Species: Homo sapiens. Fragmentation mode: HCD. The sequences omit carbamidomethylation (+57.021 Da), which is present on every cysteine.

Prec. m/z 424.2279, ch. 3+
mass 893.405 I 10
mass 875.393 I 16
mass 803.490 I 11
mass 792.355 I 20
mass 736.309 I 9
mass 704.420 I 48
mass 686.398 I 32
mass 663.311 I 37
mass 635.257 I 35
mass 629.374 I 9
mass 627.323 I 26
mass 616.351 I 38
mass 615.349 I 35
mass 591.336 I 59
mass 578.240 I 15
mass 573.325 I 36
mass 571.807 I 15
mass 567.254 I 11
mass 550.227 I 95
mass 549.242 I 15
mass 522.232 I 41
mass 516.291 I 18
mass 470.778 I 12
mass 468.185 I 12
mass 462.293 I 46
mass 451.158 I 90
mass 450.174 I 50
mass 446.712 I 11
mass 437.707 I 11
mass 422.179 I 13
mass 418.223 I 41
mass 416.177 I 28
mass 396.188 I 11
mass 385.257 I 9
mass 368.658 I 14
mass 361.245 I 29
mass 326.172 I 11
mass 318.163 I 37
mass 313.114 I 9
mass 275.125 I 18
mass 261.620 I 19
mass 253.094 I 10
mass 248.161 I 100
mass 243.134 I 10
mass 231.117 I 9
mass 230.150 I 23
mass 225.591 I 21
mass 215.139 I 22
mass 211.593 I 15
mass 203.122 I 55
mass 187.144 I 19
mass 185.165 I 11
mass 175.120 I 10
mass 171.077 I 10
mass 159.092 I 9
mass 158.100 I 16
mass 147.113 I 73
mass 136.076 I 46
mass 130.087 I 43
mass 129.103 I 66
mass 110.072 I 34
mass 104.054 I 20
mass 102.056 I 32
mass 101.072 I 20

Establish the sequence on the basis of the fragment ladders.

The precursor at m/z 424.2279 with charge 3+ has a neutral mass of 1269.662 Da.

Starting from water plus a proton (19.018), the y series reads from the C-terminus:
y1 147.113: +128.095 = K
y2 248.161: +101.048 = T
y3 361.245: +113.084 = L/I
y4 462.293: +101.048 = T
y5 591.336: +129.043 = E
y6 704.420: +113.084 = L/I
y7 803.490: +99.070 = V
MH+ minus the last y ion: 467.18 = a gap that this step does not resolve

b series, read from the N-terminus, starting from a proton (1.007):
b? 468.185: +467.178 = a gap that this step does not resolve
b? 567.254: +99.069 = V

So far the sequence reads [gap 467.178]VLETLTK, with masses in place of the unread parts. Leu and Ile weigh the same, so both are written L.

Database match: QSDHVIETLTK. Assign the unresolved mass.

QSDH accounts for the 467.178 gap (calc. 467.176).
Whole peptide: calculated 1269.656 Da, measured 1269.662.

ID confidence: confident
Peak assignments: 101.072 is a1; 102.056 is E immonium; 110.072 is H immonium; 129.103 is y1-H2O; 130.087 is y1-NH3; 147.113 is y1; 187.144 is internal TL-CO; 215.139 is internal TL; 225.591 is b4-H2O^2; 230.150 is y2-H2O; 243.134 is internal IE; 248.161 is y2; 253.094 is internal DH; 275.125 is b5-H2O^2; 313.114 is b3-H2O; 361.245 is y3; 396.188 is b7-H2O^2; 418.223 is precursor-H2O^3; 446.712 is b8-H2O^2; 450.174 is b4-H2O; 451.158 is b4-NH3; 462.293 is y4; 468.185 is b4; 470.778 is y8^2; 549.242 is b5-H2O; 550.227 is b5-NH3; 567.254 is b5; 571.807 is y10^2; 573.325 is y5-H2O; 591.336 is y5; 663.311 is b6-NH3; 704.420 is y6; 792.355 is b7-NH3; 803.490 is y7; 893.405 is b8-NH3